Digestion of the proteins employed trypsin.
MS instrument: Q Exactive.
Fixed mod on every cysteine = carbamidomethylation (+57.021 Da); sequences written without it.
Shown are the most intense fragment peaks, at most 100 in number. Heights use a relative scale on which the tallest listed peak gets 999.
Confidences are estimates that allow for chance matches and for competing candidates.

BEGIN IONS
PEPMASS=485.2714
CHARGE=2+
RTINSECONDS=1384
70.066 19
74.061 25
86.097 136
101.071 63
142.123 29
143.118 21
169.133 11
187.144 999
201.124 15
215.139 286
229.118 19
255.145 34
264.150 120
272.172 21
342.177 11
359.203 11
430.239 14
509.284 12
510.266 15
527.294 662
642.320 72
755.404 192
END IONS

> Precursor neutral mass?
Evaluating 2 × (m/z − 1.00728) gives 968.528 Da.

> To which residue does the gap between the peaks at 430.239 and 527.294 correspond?
The observed gap, 97.055, agrees with the residue mass of proline (P), 97.053.

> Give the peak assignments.
y2 272.172
y3 359.203
y4 430.239
y5 527.294
y5(2+) 264.150
y6 642.320
y7 755.404
b2 215.139
y2-NH3 255.145
y3-NH3 342.177
y5-H2O 509.284
y5-NH3 510.266
a1 74.061
a2 187.144
int(LD-CO) 201.124
int(LD) 229.118
imm P 70.066
imm L/I 86.097

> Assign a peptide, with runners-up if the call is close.
TILDPASPR, 0.99

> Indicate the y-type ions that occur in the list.
y2, y3, y4, y5, y6 and y7.

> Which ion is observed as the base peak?
mz=187.144; ion=a2; description=the first 2 residues (TI), charge 1+, minus CO